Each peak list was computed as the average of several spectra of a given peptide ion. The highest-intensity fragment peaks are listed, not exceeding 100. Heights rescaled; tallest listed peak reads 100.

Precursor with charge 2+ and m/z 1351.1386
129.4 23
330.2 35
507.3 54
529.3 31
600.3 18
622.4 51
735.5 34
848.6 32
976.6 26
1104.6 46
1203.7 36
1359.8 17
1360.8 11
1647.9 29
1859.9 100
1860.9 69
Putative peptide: AEEAQAELPDSNQDVQQLIDNFAR
Est. probability: 99%
Modified residues: none
Monoisotopic mass: 2700.2627 Da
Share of listed intensity explained: 92%
Backbone bonds with an ion: 12 of 23
Residues whose order the peaks leave open: A1-E3, A4-Q5, E7-L8, P9-D10, S11-D14, N21-R24
Fragment matches:
mz,ion
330.2,b3+
507.3,y4+
529.3,b5+
600.3,b6+
622.4,y5+
735.5,y6+
848.6,y7+
976.6,y8+
1104.6,y9+
1203.7,y10+
1647.9,y14+
1859.9,y16+
1860.9,y16+ M+1

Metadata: Species: Zea mays. Precursor fragmentation: HCD. MS2 resolution: low (0.5 m/z tolerance).